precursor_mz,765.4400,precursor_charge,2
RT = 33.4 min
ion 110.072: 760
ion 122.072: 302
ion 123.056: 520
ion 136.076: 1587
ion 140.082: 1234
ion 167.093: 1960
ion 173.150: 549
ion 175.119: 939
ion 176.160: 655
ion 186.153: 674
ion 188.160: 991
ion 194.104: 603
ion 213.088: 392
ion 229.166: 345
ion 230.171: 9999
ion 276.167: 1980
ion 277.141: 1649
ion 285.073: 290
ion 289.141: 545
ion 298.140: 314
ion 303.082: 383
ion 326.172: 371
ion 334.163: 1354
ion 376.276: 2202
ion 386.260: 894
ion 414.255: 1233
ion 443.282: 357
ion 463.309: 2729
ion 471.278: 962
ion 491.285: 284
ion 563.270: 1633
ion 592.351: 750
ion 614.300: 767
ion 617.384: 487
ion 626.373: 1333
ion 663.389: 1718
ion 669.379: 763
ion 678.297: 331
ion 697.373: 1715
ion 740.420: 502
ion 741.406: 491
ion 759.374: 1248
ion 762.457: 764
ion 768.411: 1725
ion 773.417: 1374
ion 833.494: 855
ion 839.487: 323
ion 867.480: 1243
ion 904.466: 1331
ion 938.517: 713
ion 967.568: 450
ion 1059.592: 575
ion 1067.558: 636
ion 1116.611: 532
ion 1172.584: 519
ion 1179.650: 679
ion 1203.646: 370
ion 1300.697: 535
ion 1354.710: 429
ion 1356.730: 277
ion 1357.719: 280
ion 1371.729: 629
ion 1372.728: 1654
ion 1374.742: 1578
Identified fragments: 230.171 is tag ion, 463.309 is y_2, 376.276 is y_1, 768.411 is b_6, 663.389 is y_4, 697.373 is b_5, 867.480 is b_7, 414.255 is b_2, 471.278 is b_3, 386.260 is a_2, 833.494 is y_6, 762.457 is y_5, 669.379 is a_5, 592.351 is y_3, 938.517 is b_8, 1067.558 is b_9, 1059.592 is y_8, 1116.611 is y_9, 740.420 is a_6, 1203.646 is y_10, 443.282 is a_3, 839.487 is a_7, 298.140 is internal PEA
Proposed peptide: (tmt)-PSGPEAVAESK(tmt)
Match confidence: near certain, 99%
Formula: C61[13C]8H114N14[15N]2O22 | Precursor mass error: +9.9 ppm | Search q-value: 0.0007 | Protein match: Periaxin (Prx, O55103) | Residues: 405-415 | Observed mass: 1528.865 Da | Residues the ladder does not order: P4-E5

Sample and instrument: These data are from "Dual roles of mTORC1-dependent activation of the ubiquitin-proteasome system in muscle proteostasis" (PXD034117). The sample derives from Mus musculus. Sample details: material: skeletal muscle. Proteolysis was carried out with trypsin. Instrument used: Q Exactive HF.